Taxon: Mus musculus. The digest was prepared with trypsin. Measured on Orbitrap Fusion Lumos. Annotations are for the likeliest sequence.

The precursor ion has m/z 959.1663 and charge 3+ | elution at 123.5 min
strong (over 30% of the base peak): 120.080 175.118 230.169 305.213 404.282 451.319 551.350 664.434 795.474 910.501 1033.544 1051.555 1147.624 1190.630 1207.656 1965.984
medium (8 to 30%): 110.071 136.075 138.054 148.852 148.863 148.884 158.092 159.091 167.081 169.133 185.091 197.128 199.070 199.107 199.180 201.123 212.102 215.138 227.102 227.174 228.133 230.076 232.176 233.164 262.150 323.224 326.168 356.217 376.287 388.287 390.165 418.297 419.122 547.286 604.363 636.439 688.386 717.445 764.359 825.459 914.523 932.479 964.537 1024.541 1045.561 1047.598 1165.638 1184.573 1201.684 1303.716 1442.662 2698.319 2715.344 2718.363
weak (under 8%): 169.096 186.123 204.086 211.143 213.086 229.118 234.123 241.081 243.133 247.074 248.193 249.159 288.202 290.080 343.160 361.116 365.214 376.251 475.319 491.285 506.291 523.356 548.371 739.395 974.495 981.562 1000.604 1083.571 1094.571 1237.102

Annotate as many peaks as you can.
1207.656 is y10 | 1965.984 is y16 | 404.282 is b1 | 551.350 is b2 | 664.434 is b3 | 795.474 is b4 | 910.501 is b5 | 1024.541 is b6 | 1184.573 is b7 | 1442.662 is b9 | 547.286 is y9-NH3^2 | 1190.630 is y10-NH3 | 376.287 is a1 | 523.356 is a2 | 636.439 is a3 | 199.107 is internal PE-CO | 199.180 is internal LI-CO | 211.143 is internal IP | 215.138 is internal EL-CO | 227.102 is internal PE | 227.174 is internal LI | 228.133 is internal LN | 230.076 is internal DN | 243.133 is internal EL | 247.074 is internal MD | 290.080 is internal C[+57.0215]E | 356.217 is internal ELI | 361.116 is internal MDN | 390.165 is internal PEY | 419.122 is internal C[+57.0215]EE | 764.359 is internal PEYLNF | 120.080 is immonium F | 136.075 is immonium Y | 305.213 is intact tag

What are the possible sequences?
[+304.2071]-VFIMDNC[+57.0215]EELIPEYLNFIRGV
How sure: fairly confident

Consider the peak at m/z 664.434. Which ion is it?
m/z 664.434 is identified as b3, representing the first 3 residues (VFI), charge 1+.

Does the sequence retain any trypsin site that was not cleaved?
1 in total, after R19.

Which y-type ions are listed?
y10 and y16.